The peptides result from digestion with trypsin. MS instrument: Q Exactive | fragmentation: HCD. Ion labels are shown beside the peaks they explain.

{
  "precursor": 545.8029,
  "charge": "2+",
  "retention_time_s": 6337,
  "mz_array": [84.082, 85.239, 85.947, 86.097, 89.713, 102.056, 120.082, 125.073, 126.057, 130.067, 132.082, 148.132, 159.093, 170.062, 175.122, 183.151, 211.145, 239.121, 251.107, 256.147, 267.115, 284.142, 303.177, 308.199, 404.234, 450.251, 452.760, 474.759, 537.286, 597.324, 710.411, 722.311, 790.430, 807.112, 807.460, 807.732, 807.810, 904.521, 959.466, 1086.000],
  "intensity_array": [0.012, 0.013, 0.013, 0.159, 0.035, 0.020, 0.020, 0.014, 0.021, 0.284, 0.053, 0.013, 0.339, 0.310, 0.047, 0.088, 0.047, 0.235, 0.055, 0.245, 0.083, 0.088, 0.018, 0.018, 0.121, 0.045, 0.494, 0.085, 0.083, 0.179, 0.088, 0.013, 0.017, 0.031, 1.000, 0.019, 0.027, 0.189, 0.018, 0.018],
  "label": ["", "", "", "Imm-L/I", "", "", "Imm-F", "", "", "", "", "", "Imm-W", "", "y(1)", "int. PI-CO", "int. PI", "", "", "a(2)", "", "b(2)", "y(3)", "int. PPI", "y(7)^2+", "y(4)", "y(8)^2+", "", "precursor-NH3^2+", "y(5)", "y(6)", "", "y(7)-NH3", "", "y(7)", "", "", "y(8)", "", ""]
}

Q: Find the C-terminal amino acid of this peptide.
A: R = arginine.

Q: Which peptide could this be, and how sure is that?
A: WPPIFFGAR (confident, 99%)

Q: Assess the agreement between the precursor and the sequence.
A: A theoretical m/z of 545.7953 puts the error at +14.0 ppm.

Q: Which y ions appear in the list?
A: y1, y3, y4, y5, y6, y7 and y8.

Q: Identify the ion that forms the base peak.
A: The ion observed at m/z 807.460 is y(7). It represents the last 7 residues (PIFFGAR), charge 1+.

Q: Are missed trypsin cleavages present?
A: Count: 0.